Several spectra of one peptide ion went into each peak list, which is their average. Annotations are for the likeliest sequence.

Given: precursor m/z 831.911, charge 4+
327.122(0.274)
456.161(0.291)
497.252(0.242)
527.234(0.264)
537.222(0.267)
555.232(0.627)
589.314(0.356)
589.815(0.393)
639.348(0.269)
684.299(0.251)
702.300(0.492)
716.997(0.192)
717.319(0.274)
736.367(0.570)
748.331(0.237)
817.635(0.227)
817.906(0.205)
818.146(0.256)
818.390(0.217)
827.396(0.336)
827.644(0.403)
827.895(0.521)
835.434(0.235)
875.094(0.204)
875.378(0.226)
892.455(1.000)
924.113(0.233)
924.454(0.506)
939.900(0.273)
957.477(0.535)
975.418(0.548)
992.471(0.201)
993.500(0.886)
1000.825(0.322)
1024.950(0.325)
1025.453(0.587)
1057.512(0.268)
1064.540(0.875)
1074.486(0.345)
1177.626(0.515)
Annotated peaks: 736.367 [y6], 835.434 [y7], 892.455 [y8], 993.500 [y9], 497.252 [y9^2], 1064.540 [y10], 1177.626 [y11], 589.314 [y11^2], 875.094 [y25^3], 924.113 [y26^3], 1057.512 [y30^3], 817.635 [y31^4], 327.122 [b4], 456.161 [b5], 555.232 [b6], 702.300 [b7], 875.378 [b17^2], 939.900 [b18^2], 975.418 [b19^2], 1024.950 [b20^2], 1074.486 [b21^2], 537.222 [b6-H2O], 527.234 [a6], 827.396 [prec-H2O^4], 827.644 [prec-NH3^4], 589.815 [y11^2 isotope], 827.895 [prec-NH3^4 isotope], 924.454 [y26^3 isotope], 1025.453 [b20^2 isotope]
What it could be:
#1 GPGDEVFSGSTC[Carbamidomethyl]KQGEIEAVVIATGVHTFFGK (0.90)
Modifications: carbamidomethylation on C12; Elemental formula: C147H226N38O48S; Theoretical neutral mass: 3323.6132 Da; Backbone bonds with an ion: 16 of 31; Order taken from the database: G3-D4, S8-I17, H27-K32

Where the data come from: The sample is from Zea mays. Fragmentation mode: CID.